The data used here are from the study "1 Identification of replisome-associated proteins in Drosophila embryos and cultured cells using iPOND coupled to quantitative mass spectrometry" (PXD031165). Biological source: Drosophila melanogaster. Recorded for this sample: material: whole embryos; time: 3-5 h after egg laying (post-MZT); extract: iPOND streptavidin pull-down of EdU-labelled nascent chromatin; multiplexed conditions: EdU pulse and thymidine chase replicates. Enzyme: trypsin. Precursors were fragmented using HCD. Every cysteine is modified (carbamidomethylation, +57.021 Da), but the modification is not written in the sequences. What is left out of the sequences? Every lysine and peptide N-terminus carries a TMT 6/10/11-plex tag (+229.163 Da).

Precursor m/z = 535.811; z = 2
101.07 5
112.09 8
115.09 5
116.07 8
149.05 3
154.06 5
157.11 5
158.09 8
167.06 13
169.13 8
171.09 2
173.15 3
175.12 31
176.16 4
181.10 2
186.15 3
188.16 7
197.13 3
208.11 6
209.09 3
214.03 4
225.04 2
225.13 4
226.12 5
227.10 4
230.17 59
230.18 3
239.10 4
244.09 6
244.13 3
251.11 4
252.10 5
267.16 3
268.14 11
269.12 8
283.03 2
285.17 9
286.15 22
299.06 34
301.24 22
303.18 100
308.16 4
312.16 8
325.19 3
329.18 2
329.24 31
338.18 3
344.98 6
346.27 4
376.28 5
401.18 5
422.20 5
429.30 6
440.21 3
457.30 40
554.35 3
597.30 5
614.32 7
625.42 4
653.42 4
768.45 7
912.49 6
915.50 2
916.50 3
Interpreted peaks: 175.12 y1; 303.18 y2; 614.32 y5; 329.24 b1; 457.30 b2; 554.35 b3; 653.42 b4; 768.45 b5; 157.11 y1-18; 158.09 y1-17; 285.17 y2-18; 286.15 y2-17; 401.18 y3-17; 597.30 y5-17; 301.24 a1; 429.30 a2; 625.42 a4; 169.13 int PV-28; 197.13 int PV; 226.12 int QP; 244.09 int DQ; 312.16 int PVD; 325.19 int QPV; 440.21 int QPVD; 101.07 imm Q; 112.09 imm R-17; 230.17 tag ion
Peptide: VQPVDQR (99%)
PTMs: only the fixed ones
Elemental formula: C43[13C]4H80N13[15N]O14
Source protein: Elongin-B (EloB, O44226)
Taxon: Drosophila melanogaster
Measured neutral mass: 1069.607 Da
Residues whose order the peaks leave open: none